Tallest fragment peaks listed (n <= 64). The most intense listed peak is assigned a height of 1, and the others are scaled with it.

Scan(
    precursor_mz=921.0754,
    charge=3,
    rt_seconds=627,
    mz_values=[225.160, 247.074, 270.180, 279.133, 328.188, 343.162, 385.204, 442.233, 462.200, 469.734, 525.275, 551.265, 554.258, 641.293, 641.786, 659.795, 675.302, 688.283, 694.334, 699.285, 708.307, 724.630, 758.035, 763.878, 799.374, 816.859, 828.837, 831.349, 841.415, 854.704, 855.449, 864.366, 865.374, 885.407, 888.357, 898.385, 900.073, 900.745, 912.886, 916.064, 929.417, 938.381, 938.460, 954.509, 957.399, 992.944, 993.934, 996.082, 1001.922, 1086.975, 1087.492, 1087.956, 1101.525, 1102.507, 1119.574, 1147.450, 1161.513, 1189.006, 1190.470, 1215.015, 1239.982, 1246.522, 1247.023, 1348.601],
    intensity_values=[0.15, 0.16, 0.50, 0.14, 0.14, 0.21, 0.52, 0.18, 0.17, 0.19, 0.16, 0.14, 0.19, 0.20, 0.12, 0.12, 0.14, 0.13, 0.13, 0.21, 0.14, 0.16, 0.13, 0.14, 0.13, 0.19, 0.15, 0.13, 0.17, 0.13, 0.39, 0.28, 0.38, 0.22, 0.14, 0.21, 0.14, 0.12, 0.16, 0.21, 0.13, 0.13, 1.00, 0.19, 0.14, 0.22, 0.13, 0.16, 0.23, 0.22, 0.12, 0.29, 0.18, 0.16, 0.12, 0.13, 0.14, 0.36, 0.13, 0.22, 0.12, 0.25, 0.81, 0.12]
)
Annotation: 554.258 (y4), 641.293 (y5), 841.415 (y7), 938.460 (y8), 469.734 (y8 2+), 1101.525 (y9), 551.265 (y9 2+), 885.407 (y14 2+), 992.944 (y16 2+), 1086.975 (y18 2+), 1189.006 (y20 2+), 1246.522 (y21 2+), 831.349 (y21 3+), 864.366 (y22 3+), 270.180 (b3), 385.204 (b4), 888.357 (b9-NH3), 328.188 (int(LVD))
Peptide: GLVDGM(ox)GMQSHWVMDYPSISMFEK
Match probability: 0.80
Runners-up: GLVDGMGM(ox)QSHWVMDYPSISMFEK [0.05]
Taxon: Acetivibrio thermocellus
Neutral mass: 2760.204 Da

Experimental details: The sample originates from Acetivibrio thermocellus DSM 2360. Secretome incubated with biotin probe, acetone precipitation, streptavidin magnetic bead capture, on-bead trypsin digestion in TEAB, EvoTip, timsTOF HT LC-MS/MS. Sample details: strain: DSM 2360; material: secretome; medium: MTC medium with cellobiose. Digestion enzyme: trypsin. Tandem mass spectra were obtained on timsTOF HT.